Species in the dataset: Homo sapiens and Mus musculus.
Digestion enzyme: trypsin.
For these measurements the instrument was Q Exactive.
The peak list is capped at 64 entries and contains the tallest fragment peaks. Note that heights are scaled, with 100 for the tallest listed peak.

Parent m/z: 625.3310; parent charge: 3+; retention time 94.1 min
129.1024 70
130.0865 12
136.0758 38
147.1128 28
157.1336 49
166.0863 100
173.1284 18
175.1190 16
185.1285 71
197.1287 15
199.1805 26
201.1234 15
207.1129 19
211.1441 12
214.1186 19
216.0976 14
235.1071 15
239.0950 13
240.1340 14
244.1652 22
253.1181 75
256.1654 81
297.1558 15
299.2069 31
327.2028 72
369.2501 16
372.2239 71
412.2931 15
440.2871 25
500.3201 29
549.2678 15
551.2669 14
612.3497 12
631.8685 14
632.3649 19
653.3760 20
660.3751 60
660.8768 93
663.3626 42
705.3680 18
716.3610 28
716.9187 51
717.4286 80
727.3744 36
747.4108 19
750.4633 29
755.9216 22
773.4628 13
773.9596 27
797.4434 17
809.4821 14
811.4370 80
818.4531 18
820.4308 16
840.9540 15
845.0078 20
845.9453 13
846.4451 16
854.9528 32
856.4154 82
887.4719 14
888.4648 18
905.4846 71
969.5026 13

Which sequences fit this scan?
- KGQLNADEISLRPAQSF (secure, 99%)

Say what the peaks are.
y1 at 166.09, b8 at 856.42, b15++ at 811.44, y2 at 253.12, y8 at 905.48, b12++ at 663.36, b7 at 727.37, b16++ at 854.95, b14++ at 747.41, y8-NH3 at 888.46, y7 at 818.45, y6 at 705.37, b16-NH3++ at 846.45, y2-H2O at 235.11, y5 at 549.27, b3-NH3 at 297.16, y8-H2O at 887.47, b9 at 969.50, b16-H2O++ at 845.95, b6 at 612.35

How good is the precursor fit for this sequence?
Referenced to the computed m/z of 625.3304, the error is +1.0 ppm.

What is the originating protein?
Eukaryotic translation initiation factor 4 gamma 2 (EIF4G2, P78344, Homo sapiens), residues 464 to 480 (other genes whose proteins hold it: 1).